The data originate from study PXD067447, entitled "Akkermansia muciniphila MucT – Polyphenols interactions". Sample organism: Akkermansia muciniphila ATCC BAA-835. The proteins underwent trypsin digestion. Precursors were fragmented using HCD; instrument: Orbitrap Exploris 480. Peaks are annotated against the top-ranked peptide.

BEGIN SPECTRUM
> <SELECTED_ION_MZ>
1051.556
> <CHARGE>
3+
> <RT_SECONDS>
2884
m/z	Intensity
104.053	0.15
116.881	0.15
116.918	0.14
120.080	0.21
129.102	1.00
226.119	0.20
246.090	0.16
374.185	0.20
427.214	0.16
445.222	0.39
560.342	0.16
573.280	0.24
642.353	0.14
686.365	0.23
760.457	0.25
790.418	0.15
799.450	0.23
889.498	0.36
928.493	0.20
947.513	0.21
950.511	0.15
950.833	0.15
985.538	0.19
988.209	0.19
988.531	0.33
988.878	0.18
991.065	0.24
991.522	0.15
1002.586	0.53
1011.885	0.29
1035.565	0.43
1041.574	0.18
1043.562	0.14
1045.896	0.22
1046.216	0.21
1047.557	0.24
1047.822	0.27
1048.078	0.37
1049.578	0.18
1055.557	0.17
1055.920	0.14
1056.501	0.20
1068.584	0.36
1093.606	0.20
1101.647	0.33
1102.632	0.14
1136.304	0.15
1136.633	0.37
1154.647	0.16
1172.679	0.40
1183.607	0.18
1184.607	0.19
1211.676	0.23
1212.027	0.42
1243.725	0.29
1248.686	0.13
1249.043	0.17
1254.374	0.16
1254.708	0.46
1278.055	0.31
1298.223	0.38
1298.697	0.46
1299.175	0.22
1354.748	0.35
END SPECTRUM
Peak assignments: 1056.501 is y9, 1184.607 is y10, 950.511 is y16++, 1045.896 is prec-NH3+++, 120.080 is immonium F
Likeliest peptide: LEERPIDDTIAFLIDKVKSTYEDKASR [low]
Neutral mass: 3151.646 Da